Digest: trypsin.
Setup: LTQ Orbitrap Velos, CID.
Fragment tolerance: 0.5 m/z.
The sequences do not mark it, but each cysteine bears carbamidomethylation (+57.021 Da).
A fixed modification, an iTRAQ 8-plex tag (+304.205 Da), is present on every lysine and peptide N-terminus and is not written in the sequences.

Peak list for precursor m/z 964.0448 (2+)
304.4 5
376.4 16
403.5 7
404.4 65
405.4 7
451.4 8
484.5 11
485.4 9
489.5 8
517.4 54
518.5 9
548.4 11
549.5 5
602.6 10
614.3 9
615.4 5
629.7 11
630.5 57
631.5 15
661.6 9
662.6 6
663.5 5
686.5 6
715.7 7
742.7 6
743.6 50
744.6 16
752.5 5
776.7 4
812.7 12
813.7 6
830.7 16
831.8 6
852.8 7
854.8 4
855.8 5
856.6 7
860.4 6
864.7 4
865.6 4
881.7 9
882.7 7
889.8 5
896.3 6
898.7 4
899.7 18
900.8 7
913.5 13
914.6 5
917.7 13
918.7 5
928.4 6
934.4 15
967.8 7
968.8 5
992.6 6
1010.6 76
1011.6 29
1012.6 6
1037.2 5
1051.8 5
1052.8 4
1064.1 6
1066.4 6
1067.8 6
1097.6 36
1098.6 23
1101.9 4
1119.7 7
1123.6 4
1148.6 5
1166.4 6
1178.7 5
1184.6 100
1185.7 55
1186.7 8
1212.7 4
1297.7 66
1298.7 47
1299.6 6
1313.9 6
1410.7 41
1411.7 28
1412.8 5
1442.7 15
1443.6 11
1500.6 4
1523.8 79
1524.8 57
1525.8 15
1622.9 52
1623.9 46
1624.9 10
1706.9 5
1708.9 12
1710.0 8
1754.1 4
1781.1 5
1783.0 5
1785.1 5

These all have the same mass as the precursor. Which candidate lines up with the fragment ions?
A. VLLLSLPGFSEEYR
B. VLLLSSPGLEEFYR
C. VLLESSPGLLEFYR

VLLLSSPGLEEFYR, candidate B. Compare the matched b and y ions: 11 for A, 19 for B and 10 for C.

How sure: 0.99
Fragment ions: a(1) = 376.4; b(1) = 404.4; b(1) M+1 = 405.4; a(2) = 489.5; b(2) = 517.4; b(2) M+1 = 518.5; a(3) = 602.6; y(4) = 614.3; b(3) = 630.5; b(3) M+1 = 631.5; a(4) = 715.7; b(4) = 743.6; b(4) M+1 = 744.6; b(5)-H2O = 812.7; b(5) = 830.7; b(5) M+1 = 831.8; y(6) = 856.6; b(6)-H2O = 899.7; b(6)-H2O M+1 = 900.8; y(7) = 913.5; y(7) M+1 = 914.6; b(6) = 917.7; b(6) M+1 = 918.7; y(8)-H2O = 992.6; y(8) = 1010.6; y(8) M+1 = 1011.6; y(9) = 1097.6; y(9) M+1 = 1098.6; y(10) = 1184.6; y(10) M+1 = 1185.7; y(11) = 1297.7; y(11) M+1 = 1298.7; b(10) = 1313.9; y(12) = 1410.7; y(12) M+1 = 1411.7; y(13) = 1523.8; y(13) M+1 = 1524.8